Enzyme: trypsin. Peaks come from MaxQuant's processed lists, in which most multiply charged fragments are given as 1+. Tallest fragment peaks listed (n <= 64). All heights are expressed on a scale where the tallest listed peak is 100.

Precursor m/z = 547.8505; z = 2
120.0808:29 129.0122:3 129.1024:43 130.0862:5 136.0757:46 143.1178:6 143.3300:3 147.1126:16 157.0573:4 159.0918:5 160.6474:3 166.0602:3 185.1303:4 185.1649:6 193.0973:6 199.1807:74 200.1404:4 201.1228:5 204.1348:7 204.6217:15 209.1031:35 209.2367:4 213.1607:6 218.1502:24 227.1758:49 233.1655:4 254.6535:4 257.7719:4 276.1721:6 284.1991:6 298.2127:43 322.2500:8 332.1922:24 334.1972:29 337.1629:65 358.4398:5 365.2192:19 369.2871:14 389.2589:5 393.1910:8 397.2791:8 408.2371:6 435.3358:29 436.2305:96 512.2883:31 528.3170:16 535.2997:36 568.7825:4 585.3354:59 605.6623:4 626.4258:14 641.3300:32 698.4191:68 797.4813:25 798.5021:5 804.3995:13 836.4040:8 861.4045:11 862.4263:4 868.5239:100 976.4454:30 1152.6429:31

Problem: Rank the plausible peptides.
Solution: IIAVIGPVGAGK (99%)

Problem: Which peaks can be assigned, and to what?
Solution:
147.1126	y1+
204.1348	y2+
332.1922	y4+
528.3170	y6+
585.3354	y7+
698.4191	y8+
797.4813	y9+
868.5239	y10+
227.1758	b2+
298.2127	b3+
397.2791	b4+
129.1024	y1-H2O+
130.0862	y1-NH3+
199.1807	a2+
369.2871	a4+
284.1991	internal-IAV

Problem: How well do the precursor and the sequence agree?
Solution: theoretical_mz=547.8502; error=+0.5 ppm.